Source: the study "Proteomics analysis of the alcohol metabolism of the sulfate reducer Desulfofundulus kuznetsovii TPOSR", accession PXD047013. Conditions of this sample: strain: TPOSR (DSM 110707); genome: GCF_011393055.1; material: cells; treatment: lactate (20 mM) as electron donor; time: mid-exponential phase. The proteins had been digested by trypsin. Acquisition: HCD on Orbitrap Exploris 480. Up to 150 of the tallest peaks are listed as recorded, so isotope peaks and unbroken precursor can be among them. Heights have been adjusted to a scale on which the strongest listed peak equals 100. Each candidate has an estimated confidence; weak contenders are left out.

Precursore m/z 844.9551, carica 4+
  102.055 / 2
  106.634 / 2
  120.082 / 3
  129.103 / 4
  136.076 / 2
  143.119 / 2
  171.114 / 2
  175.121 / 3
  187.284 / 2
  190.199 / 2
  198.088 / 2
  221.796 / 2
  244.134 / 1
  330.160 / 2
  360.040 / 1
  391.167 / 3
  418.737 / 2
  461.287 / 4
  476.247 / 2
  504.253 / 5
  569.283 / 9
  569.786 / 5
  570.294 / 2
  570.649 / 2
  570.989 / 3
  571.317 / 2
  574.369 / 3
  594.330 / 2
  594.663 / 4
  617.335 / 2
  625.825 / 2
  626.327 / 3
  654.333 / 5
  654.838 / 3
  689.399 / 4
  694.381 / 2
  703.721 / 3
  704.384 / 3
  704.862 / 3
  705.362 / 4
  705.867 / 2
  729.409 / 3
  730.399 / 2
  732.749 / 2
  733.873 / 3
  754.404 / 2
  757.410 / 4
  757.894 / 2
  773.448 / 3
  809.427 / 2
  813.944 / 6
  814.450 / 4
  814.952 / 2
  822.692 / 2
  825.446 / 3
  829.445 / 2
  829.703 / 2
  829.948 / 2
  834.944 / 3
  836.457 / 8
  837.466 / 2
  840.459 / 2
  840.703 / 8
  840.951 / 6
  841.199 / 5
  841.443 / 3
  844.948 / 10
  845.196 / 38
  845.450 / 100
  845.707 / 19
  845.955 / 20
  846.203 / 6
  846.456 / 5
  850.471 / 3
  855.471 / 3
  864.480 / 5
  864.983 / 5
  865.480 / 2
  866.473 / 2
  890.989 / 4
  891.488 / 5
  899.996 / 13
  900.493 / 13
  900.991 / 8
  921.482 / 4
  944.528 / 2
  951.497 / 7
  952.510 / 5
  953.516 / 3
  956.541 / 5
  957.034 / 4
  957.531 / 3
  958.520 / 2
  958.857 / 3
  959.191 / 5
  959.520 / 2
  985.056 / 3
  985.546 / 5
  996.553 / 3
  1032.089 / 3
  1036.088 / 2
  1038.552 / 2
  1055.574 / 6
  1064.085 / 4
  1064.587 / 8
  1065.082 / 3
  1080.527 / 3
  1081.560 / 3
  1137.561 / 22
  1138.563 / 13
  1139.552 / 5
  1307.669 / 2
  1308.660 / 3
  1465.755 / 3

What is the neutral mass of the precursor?
The neutral mass is 3375.791 Da, from (m/z − 1.00728) × 4.

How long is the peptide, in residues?
31 amino acid residues.

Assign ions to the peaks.
102.055 = Imm-E, 120.082 = Imm-F, 143.119 = internal LG-28, 171.114 = internal LG, 175.121 = y1, 391.167 = b3, 418.737 = y7^2, 461.287 = y4, 476.247 = y8^2, 504.253 = b4, 569.283 = y10^2, 569.786 = y10^2 13C, 574.369 = y5, 617.335 = b5, 625.825 = y11^2, 654.333 = y12^2, 654.838 = y12^2 13C, 689.399 = y6, 704.862 = y13^2, 705.362 = y13^2 13C, 705.867 = y13^2 13C2, 757.410 = b13^2, 813.944 = b14^2, 814.450 = b14^2 13C, 814.952 = b14^2 13C2, 825.446 = y16^2, 836.457 = y7, 837.466 = y7 13C, 840.459 = precursor-18^4, 840.703 = precursor-17^4, 840.951 = precursor-17^4 13C, 841.199 = precursor-17^4 13C2, 841.443 = precursor-17^4 13C3, 855.471 = b15-18^2, 864.480 = b15^2, 864.983 = b15^2 13C, 865.480 = b15^2 13C2, 890.989 = b16-18^2, 891.488 = b16-18^2 13C, 899.996 = b16^2, 900.493 = b16^2 13C, 900.991 = b16^2 13C2, 951.497 = y8, 956.541 = b17^2, 957.034 = b17^2 13C, 957.531 = b17^2 13C2, 958.520 = y27^3, 958.857 = y27^3 13C, 959.191 = y27^3 13C2, 959.520 = y27^3 13C3, 985.056 = b18^2, 1055.574 = b20-17^2, 1064.085 = b20^2, 1064.587 = b20^2 13C, 1065.082 = b20^2 13C2, 1080.527 = y9, 1137.561 = y10, 1138.563 = y10 13C, 1307.669 = y12, 1465.755 = y14

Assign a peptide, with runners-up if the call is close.
M(ox)DKILANEEIRALITALGTGIGEDFDLSKAR (very strong, 99%)

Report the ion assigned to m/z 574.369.
The peak at m/z 574.369 is the ion y5, which here means the last 5 residues (LSKAR), charge 1+.

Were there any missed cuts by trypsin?
The count is 3, after K3, R11 and K29.

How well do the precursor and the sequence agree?
Since the calculated m/z is 844.9500, the error works out to +6.1 ppm.

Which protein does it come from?
DNA gyrase subunit B (gyrB, A0A1M6D121, Desulfofundulus thermosubterraneus), residues 461 to 491.